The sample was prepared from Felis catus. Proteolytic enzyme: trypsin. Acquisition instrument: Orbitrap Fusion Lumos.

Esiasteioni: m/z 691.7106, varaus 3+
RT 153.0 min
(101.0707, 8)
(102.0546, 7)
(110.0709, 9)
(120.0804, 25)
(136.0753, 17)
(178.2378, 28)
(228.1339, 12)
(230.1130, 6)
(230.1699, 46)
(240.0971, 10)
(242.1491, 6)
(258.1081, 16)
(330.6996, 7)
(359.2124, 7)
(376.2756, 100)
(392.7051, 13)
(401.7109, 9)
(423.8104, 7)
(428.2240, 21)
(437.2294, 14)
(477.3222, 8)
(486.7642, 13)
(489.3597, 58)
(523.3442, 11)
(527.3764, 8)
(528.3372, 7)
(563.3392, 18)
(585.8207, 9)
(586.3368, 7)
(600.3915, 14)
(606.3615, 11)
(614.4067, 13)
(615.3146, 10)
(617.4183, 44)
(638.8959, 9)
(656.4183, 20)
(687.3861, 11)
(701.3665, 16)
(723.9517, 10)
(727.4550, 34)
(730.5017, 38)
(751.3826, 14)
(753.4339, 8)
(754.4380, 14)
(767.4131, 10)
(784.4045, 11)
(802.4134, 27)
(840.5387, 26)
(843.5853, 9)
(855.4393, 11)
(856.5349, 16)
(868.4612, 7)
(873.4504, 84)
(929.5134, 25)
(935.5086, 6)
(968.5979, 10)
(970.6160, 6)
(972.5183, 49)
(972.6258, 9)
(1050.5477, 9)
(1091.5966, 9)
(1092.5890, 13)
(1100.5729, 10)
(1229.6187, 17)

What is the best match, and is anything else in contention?
  (+229.16)-LSQELEYLTEDFK(+229.16) (99%)

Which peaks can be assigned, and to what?
y1 (376.2756), tag ion (230.1699), Imm-F (120.0804), b6 (929.5134), Imm-Y (136.0753), b4 (687.3861), y2 (523.3442), y4 (767.4131), Imm-Q (101.0707), Imm-E (102.0546), y5 (868.4612)